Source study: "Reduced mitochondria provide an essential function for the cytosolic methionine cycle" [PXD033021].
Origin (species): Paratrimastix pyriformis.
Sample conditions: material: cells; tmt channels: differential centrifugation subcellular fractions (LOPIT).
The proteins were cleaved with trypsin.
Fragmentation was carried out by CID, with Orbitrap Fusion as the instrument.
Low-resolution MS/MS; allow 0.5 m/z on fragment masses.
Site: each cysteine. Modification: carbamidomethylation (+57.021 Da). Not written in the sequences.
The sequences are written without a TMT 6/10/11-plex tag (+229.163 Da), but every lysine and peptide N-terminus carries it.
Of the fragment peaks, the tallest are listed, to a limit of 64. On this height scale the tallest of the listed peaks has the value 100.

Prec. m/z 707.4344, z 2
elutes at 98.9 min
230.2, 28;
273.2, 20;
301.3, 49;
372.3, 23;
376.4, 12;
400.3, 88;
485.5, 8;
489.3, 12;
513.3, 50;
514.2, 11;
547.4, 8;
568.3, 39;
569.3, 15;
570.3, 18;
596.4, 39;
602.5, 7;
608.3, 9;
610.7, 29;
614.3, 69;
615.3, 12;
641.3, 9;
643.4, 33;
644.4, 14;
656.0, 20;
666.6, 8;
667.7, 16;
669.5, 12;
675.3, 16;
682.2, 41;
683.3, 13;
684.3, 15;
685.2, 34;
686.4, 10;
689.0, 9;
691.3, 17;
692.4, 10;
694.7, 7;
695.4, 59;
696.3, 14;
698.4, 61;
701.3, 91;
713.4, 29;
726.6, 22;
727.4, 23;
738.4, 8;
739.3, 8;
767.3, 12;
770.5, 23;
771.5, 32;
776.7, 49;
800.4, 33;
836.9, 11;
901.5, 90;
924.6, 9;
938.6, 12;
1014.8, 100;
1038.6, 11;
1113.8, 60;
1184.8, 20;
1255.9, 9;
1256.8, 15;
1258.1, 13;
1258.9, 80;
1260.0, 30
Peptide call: AVITVPGATSLR (confidence 99%)
Molecular formula: C60[13C]4H113N16[15N]O18 | Precursor mass error: -0.8 ppm | Share of listed intensity explained: 54% | Bond coverage: 7 of 11 | Protein: HECT E3 ubiquitin ligase (PAPYR_1323, A0ABQ8UTH5) | Position in protein: 3799-3810 | Protein's organism: Paratrimastix pyriformis | Precursor neutral mass: 1412.854 Da
Annotation: a1 273.2 | b1 301.3 | a2 372.3 | b2 400.3 | a3 485.5 | b3 513.3 | b3 M+1 514.2 | y5 547.4 | b4-H2O 596.4 | b4 614.3 | b4 M+1 615.3 | y7-NH3 684.3 | b5-H2O 695.4 | b5-H2O M+1 696.3 | p-H2O^2 698.4 | y7 701.3 | b5 713.4 | y8 800.4 | y9 901.5 | b8 938.6 | y10 1014.8 | y11 1113.8